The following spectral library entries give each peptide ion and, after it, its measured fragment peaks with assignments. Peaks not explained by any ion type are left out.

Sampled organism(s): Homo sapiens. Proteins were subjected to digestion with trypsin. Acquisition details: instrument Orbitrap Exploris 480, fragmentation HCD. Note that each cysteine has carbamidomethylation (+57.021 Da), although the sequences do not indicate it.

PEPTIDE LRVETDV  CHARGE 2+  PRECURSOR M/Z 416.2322
[
88.04[12.4] imm D
102.05[8.5] imm E
118.09[53.8] y1+
233.11[15.2] y2+
253.17[12.5] b2-NH3+
270.19[9.1] b2+
470.31[5.1] a4+
498.30[26.1] b4+
581.34[13.9] b5-H2O+
599.35[15.6] b5+
696.37[8.1] b6-H2O+
714.38[100.0] b6+
]
Estimated confidence: high

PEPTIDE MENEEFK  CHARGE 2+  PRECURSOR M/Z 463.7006
[
102.05[6.4] imm E
104.05[100.0] imm M
120.08[11.4] imm F
129.10[40.8] y1-H2O+
130.09[12.4] y1-NH3+
147.11[27.2] y1+
226.08[4.2] internal-EN-H2O
233.10[45.4] a2+
244.09[12.7] internal-EN
261.09[20.1] b2+
276.17[2.7] y2-H2O+
294.18[32.2] y2+
355.13[5.3] internal-ENE-H2O
373.14[16.5] internal-ENE
405.21[9.4] y3-H2O+
423.22[8.5] y3+
502.18[3.4] internal-ENEE
534.25[2.7] y4-H2O+
552.27[7.7] y4+
649.28[8.0] y5-NH3+
666.31[52.2] y5+
777.34[15.5] y6-H2O+
795.35[65.6] y6+
]
Estimated confidence: very high

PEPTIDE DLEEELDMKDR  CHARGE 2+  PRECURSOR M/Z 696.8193
[
175.12[28.2] y1+
201.12[100.0] a2+
229.12[39.7] b2+
330.17[40.5] a3+
358.16[13.7] b3+
418.24[7.7] y3+
487.20[6.3] b4+
549.28[19.5] y4+
573.76[8.9] y9-H2O++
582.76[10.1] y9++
664.31[23.1] y5+
687.82[5.6] prec-H2O++
777.39[23.2] y6+
906.43[39.0] y7+
1017.47[7.5] y8-H2O+
1035.48[36.4] y8+
1146.51[8.1] y9-H2O+
1164.52[27.8] y9+
]
Estimated confidence: very high